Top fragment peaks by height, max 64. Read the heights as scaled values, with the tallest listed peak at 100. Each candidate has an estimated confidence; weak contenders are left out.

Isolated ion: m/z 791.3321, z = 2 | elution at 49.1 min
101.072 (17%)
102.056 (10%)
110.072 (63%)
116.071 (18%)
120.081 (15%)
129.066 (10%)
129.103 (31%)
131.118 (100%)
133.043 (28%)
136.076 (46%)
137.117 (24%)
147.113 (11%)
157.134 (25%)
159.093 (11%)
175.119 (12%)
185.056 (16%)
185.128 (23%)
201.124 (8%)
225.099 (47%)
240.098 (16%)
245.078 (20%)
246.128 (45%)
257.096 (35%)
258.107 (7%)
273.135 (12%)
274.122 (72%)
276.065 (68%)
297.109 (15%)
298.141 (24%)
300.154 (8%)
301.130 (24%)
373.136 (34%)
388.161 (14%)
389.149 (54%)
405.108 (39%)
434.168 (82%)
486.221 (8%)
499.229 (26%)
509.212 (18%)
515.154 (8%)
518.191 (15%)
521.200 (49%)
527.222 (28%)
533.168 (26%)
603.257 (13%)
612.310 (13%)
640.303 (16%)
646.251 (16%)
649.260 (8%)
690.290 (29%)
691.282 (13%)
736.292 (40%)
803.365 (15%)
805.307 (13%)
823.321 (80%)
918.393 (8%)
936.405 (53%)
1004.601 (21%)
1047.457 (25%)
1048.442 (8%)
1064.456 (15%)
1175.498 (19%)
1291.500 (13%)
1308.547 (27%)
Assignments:
- y2, 297.109
- y3, 434.168
- y4, 521.200
- y5, 649.260
- y6, 736.292
- y7, 823.321
- y8, 936.405
- y9, 1064.456
- y11, 1308.547
- b2, 274.122
- b3, 389.149
- b4, 518.191
- b5, 646.251
- y7-H2O, 805.307
- y8-H2O, 918.393
- y10-H2O, 1175.498
- y11-NH3, 1291.500
- a2, 246.128
- int. LS, 201.124
- int. SH, 225.099
- int. EQ-H2O, 240.098
- int. DE, 245.078
- int. EQ, 258.107
- int. HY-CO, 273.135
- int. C[Carbamidomethyl]D, 276.065
- int. HY, 301.130
- int. DEQ, 373.136
- int. SHY, 388.161
- int. C[Carbamidomethyl]DE, 405.108
- int. DEQL, 486.221
- int. C[Carbamidomethyl]DEQ, 533.168
- immonium Q, 101.072
- immonium E, 102.056
- immonium H, 110.072
- immonium C(cam), 133.043
- immonium Y, 136.076
Best hit: LC[Carbamidomethyl]DEQLSSQSHYD
Probability correct: 0.99
Modified residues: carbamidomethylation on C2; Formula: C64H96N18O27S; Theoretical neutral mass: 1580.6413 Da; Precursor mass error: +5.3 ppm; Observed mass: 1580.650 Da; Order not shown by the fragments: L1-C2, Y12-D13

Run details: The sample analysed here came from Homo sapiens. Sample conditions: material: breast tumour tissue (FFPE) spiked with super-SILAC mix. The fragments were produced by HCD.